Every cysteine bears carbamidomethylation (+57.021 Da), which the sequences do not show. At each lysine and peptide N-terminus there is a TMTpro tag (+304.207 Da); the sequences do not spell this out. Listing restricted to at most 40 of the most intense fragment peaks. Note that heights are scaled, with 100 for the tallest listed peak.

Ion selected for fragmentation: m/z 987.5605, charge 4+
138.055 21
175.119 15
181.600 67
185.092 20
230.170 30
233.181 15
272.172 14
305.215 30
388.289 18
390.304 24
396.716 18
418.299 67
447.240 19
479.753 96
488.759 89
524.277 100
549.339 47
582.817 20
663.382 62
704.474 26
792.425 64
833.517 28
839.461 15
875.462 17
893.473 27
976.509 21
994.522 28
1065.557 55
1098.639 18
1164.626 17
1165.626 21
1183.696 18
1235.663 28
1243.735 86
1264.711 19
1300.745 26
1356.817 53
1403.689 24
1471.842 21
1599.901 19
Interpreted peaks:
175.119 → y1
272.172 → y2
704.474 → y3
833.517 → y4
1243.735 → y8
1356.817 → y9
1471.842 → y10
1599.901 → y11
418.299 → b1
549.339 → b2
663.382 → b3
792.425 → b4
893.473 → b5
994.522 → b6
1065.557 → b7
1164.626 → b8
1235.663 → b9
875.462 → b5-H2O
976.509 → b6-H2O
390.304 → a1
839.461 → internal YKQD
305.215 → cleaved tag
1165.626 → b8 M+1
Sequences that fit: {"LMNETTAVALAYGIYKQDLPALEEKPR": "99%"}
Modified residues: only the fixed ones
Elemental formula: C160[13C]21H295N37[15N]6O51S
Mass error: +1.8 ppm
Matched intensity: 56%
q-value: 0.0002
Organism: Mus musculus
Precursor neutral mass: 3946.213 Da

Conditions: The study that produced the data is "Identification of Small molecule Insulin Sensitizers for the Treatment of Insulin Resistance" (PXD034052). Derived from Mus musculus. Recorded for this sample: multiplex: pooled TMTpro-16plex channels of mixed experimental conditions. The peptides come from proteins digested with trypsin. Fragment spectra were generated by HCD and measured on Orbitrap Eclipse.